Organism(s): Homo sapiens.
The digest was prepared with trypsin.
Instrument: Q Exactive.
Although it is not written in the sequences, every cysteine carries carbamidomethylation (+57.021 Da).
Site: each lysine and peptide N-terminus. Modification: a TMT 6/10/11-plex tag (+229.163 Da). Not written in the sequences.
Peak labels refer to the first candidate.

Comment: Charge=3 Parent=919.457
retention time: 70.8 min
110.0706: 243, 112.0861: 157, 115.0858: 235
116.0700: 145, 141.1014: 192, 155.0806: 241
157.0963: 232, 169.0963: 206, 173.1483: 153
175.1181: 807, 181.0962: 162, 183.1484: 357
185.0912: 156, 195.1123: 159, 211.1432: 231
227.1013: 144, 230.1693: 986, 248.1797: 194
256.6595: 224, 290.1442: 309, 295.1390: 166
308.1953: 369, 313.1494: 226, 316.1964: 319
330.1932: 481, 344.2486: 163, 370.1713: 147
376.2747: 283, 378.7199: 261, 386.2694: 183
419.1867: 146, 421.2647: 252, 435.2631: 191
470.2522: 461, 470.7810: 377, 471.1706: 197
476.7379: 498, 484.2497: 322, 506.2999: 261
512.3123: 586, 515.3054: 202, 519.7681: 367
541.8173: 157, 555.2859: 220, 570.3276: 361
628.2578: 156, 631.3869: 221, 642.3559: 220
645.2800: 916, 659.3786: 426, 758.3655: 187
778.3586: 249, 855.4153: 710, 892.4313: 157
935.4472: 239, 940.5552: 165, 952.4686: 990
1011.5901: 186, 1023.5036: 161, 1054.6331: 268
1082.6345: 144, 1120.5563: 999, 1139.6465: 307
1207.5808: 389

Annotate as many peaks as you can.
175.1181 y1, 290.1442 y2, 419.1867 y3, 645.2800 y5, 758.3655 y6, 855.4153 y7, 952.4686 y8, 476.7379 y8^2, 1023.5036 y9, 1120.5563 y10, 1207.5808 y11, 386.2694 b1, 484.2497 b6^2, 519.7681 b7^2, 555.2859 b8^2, 628.2578 y5-17, 935.4472 y8-17, 512.3123 b3-98, 256.6595 b3-98^2, 659.3786 b4-98, 330.1932 b4-98^2, 378.7199 b5-98^2, 435.2631 b6-98^2, 940.5552 b7-98, 470.7810 b7-98^2, 1011.5901 b8-98, 506.2999 b8-98^2, 1082.6345 b9-98, 541.8173 b9-98^2, 1139.6465 b10-98, 570.3276 b10-98^2, 141.1014 internal-PA-28, 155.0806 internal-GP, 157.0963 internal-PS-28, 169.0963 internal-PA, 183.1484 internal-PL-28, 185.0912 internal-PS, 195.1123 internal-PP, 211.1432 internal-PL, 227.1013 internal-PE, 295.1390 internal-PSQ-18, 308.1953 internal-PPL, 313.1494 internal-PSQ, 370.1713 internal-GPSQ, 471.1706 internal-PEED, 112.0861 immonium R-17, 230.1693 intact tag

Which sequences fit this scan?
RGS(ph)FPLAAAGPSQSPAPPLPEEDR (confidence 99%)

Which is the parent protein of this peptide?
Polyisoprenoid diphosphate/phosphate phosphohydrolase PLPP6 (PLPP6, Q8IY26), residues 68 to 91.